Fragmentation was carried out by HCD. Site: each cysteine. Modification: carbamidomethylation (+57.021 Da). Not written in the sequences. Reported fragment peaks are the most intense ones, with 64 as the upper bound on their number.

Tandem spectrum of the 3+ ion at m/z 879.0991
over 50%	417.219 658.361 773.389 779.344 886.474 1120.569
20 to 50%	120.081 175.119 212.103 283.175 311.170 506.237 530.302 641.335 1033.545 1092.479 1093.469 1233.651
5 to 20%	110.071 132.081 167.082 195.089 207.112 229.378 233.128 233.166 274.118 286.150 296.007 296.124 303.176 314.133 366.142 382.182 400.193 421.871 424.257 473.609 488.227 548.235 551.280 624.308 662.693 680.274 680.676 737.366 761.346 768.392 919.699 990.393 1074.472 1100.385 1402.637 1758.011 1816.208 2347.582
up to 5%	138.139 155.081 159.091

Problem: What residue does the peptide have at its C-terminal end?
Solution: Arginine, symbol R.

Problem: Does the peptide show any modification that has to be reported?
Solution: No reportable modification.

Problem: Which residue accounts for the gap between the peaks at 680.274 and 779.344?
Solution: A difference of 99.070 is observed; it matches valine (V), residue mass 99.068.

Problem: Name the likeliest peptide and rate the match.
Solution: SWPDHGVPSEPGGVLSFLDQINQR, probability 99%

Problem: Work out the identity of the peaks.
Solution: 175.119 y1; 303.176 y2; 417.219 y3; 530.302 y4; 658.361 y5; 773.389 y6; 886.474 y7; 1033.545 y8; 1120.569 y9; 1233.651 y10; 274.118 b2; 680.274 b6; 779.344 b7; 1092.479 b10; 1402.637 b14; 286.150 y2-NH3; 400.193 y3-NH3; 641.335 y5-NH3; 1074.472 b10-H2O; 155.081 int(PG); 195.089 int(HG); 212.103 int(PGG); 296.124 int(PSE-H2O); 311.170 int(PGGV); 314.133 int(PSE); 424.257 int(PGGVL); 506.237 int(PDHGV); 110.071 immonium H; 120.081 immonium F; 159.091 immonium W

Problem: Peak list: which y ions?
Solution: y1, y2, y3, y4, y5, y6, y7, y8, y9 and y10.